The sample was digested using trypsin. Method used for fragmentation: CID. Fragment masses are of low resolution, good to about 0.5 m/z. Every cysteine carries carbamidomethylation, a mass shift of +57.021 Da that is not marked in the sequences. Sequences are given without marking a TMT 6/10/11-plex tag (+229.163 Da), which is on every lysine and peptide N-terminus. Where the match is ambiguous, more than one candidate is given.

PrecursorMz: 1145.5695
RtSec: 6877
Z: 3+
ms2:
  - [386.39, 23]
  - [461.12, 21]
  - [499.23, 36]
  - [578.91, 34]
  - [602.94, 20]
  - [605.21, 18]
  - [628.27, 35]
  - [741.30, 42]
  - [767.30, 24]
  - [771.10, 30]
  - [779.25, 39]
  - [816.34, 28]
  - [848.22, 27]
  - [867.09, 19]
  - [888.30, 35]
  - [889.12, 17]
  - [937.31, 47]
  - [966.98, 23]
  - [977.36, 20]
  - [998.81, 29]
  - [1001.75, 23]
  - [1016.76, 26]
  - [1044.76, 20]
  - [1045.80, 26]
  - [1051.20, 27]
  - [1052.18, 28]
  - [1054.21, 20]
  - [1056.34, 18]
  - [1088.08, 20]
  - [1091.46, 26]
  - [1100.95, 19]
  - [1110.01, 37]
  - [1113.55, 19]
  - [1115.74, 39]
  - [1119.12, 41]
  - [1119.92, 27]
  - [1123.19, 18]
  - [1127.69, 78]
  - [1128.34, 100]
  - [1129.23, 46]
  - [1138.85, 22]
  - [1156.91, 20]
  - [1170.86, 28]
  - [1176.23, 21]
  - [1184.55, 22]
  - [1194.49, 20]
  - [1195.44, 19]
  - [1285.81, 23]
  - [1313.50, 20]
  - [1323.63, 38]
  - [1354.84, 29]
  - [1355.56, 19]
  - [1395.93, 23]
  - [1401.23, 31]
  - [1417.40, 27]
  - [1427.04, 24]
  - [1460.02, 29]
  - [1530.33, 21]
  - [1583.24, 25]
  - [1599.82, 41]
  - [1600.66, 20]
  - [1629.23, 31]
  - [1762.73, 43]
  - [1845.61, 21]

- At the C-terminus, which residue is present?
  R = arginine.

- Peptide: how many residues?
  28 residues in total.

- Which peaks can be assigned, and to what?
  499.23 [y4], 628.27 [y5], 741.30 [y6], 779.25 [b5], 848.22 [b6-H2O], 888.30 [y7], 889.12 [y7 iso1], 937.31 [b7], 1051.20 [y8], 1056.34 [y17^2], 1110.01 [b19-H2O^2], 1119.12 [b19^2], 1170.86 [y19^2], 1194.49 [b10], 1195.44 [b10 iso1], 1323.63 [b11], 1599.82 [b13], 1600.66 [b13 iso1], 1762.73 [b14]

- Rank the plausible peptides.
  * MVGYVSAGTVEYLYSQDGSFYFLELNPR, 0.99

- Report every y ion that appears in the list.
  y4, y5, y6, y7, y8, y17 and y19.

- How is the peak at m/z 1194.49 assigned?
  The peak at m/z 1194.49 is the ion b10, which here means the first 10 residues (MVGYVSAGTV), charge 1+.